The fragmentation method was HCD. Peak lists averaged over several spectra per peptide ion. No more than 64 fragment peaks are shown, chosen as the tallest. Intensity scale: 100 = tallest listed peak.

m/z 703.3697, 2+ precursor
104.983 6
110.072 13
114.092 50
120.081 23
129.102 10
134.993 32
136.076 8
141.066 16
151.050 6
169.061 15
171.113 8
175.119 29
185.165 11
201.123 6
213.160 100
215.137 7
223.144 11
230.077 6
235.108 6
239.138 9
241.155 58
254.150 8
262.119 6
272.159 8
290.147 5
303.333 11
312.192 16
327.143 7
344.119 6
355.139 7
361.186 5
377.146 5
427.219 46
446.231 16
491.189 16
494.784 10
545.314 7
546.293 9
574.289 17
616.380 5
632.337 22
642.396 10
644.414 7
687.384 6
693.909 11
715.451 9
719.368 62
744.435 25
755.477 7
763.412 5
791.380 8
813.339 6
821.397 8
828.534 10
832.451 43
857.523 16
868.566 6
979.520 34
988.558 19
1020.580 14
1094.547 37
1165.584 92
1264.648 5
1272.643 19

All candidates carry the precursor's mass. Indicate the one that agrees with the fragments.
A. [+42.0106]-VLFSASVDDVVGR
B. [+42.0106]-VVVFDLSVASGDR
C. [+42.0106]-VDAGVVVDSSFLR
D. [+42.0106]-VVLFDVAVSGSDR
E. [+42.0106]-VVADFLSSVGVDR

Best fit: E

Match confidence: high, 99%
Assignments:
* 175.119 = y1
* 290.147 = y2
* 446.231 = y4
* 632.337 = y6
* 719.368 = y7
* 832.451 = y8
* 979.520 = y9
* 1094.547 = y10
* 1165.584 = y11
* 1264.648 = y12
* 241.155 = b2
* 312.192 = b3
* 427.219 = b4
* 574.289 = b5
* 223.144 = b2-H2O
* 114.092 = a1
* 213.160 = a2
* 546.293 = a5
* 171.113 = VA internal
* 201.123 = LS internal
* 120.081 = Imm-F